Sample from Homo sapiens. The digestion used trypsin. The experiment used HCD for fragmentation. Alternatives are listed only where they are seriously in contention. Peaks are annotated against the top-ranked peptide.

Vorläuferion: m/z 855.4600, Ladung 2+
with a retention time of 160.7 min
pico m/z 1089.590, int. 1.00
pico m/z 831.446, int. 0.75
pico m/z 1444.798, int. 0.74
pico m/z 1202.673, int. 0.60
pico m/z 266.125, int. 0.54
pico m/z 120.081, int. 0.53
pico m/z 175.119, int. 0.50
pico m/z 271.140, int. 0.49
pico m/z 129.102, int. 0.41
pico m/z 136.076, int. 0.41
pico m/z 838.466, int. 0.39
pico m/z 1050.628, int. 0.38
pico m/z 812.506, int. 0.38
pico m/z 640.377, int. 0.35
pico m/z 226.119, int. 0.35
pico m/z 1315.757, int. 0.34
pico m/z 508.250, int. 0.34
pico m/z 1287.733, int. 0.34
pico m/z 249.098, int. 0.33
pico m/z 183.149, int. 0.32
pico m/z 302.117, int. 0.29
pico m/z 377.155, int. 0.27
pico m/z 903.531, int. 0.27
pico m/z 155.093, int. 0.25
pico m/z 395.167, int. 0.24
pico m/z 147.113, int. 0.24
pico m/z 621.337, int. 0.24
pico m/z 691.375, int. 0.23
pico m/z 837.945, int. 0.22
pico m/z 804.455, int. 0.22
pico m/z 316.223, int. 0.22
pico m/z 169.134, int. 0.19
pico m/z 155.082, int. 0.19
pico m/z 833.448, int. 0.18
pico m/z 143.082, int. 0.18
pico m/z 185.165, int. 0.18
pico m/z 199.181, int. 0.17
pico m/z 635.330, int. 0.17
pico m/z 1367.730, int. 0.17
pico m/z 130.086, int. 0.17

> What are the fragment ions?
ion	m/z
y1 +R	175.119
y6	691.375
y7 +L	804.455
y8 +V	903.531
y10 +GE	1089.590
y11 +L	1202.673
y12 +L	1315.757
y13 +Q(deam)	1444.798
b2 +HQ	266.125
b3 +Q(deam)	395.167
b4 +L	508.250
b5 +L	621.337
b2-NH3	249.098
b3-H2O	377.155

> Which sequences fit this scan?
{"HQQ(deam)LLGEVLTQLSSR": "99%"}

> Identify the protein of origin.
Cullin-1 (CUL1, Q13616), residues 727 to 741.